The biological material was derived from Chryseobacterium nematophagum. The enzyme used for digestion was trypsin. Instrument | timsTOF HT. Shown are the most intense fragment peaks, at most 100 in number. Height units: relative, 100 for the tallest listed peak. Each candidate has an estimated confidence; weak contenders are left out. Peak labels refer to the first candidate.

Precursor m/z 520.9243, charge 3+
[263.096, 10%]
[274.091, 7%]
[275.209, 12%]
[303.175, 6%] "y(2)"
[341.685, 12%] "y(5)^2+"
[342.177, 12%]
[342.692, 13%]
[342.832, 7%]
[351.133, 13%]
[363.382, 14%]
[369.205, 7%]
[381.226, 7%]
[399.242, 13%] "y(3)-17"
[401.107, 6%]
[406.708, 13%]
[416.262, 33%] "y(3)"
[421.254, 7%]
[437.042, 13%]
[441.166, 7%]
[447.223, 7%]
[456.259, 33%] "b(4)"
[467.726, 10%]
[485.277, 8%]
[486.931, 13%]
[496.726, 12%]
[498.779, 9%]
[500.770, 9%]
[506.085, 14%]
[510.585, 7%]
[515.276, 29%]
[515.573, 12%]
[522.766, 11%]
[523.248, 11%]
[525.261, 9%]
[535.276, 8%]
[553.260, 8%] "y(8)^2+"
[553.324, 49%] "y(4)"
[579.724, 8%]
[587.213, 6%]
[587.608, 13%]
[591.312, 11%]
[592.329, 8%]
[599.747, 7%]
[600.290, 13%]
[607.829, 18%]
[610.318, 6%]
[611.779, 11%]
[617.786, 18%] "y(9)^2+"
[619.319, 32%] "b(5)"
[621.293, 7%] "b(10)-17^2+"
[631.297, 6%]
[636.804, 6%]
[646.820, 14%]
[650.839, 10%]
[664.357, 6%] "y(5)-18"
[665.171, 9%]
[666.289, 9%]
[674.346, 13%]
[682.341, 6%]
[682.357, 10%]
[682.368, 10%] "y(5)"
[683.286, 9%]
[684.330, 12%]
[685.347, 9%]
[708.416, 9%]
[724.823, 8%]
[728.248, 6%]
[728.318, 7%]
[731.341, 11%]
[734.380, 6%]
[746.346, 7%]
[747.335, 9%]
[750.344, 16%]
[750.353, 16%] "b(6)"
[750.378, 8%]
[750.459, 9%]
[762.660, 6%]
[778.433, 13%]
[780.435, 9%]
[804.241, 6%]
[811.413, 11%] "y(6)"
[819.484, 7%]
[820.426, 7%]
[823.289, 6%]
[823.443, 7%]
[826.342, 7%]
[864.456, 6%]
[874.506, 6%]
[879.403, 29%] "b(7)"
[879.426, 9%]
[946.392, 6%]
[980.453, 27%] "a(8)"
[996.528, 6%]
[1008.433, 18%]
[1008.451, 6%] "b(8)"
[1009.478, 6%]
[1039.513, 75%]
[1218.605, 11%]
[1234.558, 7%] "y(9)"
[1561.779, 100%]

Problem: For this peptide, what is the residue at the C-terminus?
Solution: R, arginine.

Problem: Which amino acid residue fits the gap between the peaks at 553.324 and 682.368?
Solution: gap=129.044; residue=glutamate (E); residue mass=129.043

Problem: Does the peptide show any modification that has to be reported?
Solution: No, none to report.

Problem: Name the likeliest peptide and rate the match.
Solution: GRLEYMEEHLQR
Probability: 99%

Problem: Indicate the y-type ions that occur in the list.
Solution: y2, y3, y4, y5, y6, y8 and y9.

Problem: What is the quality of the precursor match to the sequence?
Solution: Taking 520.9244 as the calculated m/z, the error equals -0.2 ppm.

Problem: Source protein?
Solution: Proline dehydrogenase (D1631_11545, A0A3M7TG86), residues 218 to 229; the same sequence is also encoded elsewhere (other genes: 1).

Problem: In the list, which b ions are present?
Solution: b4, b5, b6, b7 and b8.